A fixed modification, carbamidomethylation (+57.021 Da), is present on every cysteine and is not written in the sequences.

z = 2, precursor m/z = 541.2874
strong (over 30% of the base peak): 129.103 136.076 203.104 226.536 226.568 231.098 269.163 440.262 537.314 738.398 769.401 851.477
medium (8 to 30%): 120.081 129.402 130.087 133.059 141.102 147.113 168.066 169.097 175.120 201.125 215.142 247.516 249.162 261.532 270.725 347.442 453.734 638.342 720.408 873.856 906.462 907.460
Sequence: TELTYLWR
Chance of being right: 85%
Monoisotopic mass: 1080.5604 Da | Precursor mass error: -0.1 ppm | Backbone bonds with an ion: 3 of 7 | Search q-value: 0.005 | Protein match: FAD dependent oxidoreductase domain-containing protein (FOMPIDRAFT_1030038, S8E7N8) | Position in protein: 438-445 | Observed mass: 1080.560 Da
Annotated peaks: 136.076 (Imm-Y) | 851.477 (y(6)) | 231.098 (b(2)) | 203.104 (a(2)) | 738.398 (y(5)) | 175.120 (y(1)) | 907.460 (b(7))

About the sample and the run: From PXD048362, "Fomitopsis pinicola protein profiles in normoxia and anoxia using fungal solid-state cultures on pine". Origin (species): Fomitopsis pinicola. Digestion: trypsin. The mass spectrometer was Orbitrap Exploris 480.